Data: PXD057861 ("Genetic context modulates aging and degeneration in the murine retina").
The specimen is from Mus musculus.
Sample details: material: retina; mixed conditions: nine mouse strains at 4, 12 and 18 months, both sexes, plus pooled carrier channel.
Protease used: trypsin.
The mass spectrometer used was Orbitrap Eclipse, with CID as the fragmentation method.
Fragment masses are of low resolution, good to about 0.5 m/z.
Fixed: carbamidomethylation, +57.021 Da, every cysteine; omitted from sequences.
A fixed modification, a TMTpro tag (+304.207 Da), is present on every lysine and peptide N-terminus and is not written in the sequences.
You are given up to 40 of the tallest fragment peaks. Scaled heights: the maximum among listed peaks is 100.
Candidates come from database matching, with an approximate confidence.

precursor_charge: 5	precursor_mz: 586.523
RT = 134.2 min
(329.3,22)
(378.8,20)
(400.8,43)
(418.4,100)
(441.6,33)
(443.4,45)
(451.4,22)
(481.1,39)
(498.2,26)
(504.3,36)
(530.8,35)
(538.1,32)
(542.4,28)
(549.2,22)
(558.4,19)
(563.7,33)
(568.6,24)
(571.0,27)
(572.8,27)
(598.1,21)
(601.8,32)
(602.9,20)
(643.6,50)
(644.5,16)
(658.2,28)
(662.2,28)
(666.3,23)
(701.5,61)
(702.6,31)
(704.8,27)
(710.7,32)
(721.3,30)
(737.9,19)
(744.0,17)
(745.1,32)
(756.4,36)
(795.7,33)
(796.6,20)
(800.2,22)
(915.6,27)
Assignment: IPADVDPLTITSSLSSDGVLTVNGPR
Reliability: 0.99
Could also be: n/a
Mods: only the fixed ones | Matched intensity: 39% | Protein's organism: Mus musculus
Peak assignments: y3 at 329.3, y4 at 443.4, y5 at 542.4, y6 at 643.6, y7 at 756.4, y13^2 at 658.2, y15^2 at 745.1, y16^2 at 795.7, b1 at 418.4, b6 at 915.6, b4 or y14^2 at 701.5, y6 13C at 644.5